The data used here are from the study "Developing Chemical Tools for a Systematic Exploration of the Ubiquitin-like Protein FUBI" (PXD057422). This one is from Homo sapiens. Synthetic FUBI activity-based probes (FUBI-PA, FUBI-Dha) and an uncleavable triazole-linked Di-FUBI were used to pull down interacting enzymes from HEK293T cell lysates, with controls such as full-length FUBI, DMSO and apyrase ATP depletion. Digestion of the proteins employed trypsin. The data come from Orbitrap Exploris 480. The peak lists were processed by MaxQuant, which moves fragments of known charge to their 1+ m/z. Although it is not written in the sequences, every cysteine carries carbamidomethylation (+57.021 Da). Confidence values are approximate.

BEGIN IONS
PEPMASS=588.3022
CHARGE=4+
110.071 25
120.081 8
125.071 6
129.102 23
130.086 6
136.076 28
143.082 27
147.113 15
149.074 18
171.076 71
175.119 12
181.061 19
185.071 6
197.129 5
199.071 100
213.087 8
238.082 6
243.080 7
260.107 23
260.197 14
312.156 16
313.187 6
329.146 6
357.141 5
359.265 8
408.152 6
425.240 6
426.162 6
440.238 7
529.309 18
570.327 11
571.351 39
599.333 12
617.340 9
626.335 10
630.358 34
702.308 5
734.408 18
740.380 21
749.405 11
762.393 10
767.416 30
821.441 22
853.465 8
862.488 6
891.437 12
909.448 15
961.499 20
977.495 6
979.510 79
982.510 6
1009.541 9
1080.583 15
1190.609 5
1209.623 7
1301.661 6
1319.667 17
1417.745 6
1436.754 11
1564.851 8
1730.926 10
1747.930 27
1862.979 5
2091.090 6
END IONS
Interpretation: MQLDNPSKVQQ[+0.9840]AELHTGSLPR (0.85) or MQLDNPSKVQ[+0.9840]QAELHTGSLPR (0.10)
Localization is not certain.
Matched intensity: 28% | Backbone bonds with an ion: 12 of 20 | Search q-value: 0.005 | Source protein: Acetyl-CoA carboxylase 1 (ACACA, Q13085) | Residues: 818-838
Ion assignments for the first candidate: y6+ (630.358) | y7+ (767.416) | imm(H) (110.071) | b2+ (260.107) | y20+++ (740.380) | y5+ (529.309) | y12-H2O+ (1319.667) | y10+ (1080.583) | y1+ (175.119) | y13+ (1436.754) | y7-H2O+ (749.405) | y16-H2O+ (1730.926) | y9+ (1009.541) | y14+ (1564.851) | b2-NH3+ (243.080) | y11+ (1209.623) | int. QQ[+0.9840]A (329.146) | int. PSK (313.187) | y8-H2O+ (862.488) | y19+ (2091.090) | y17+ (1862.979)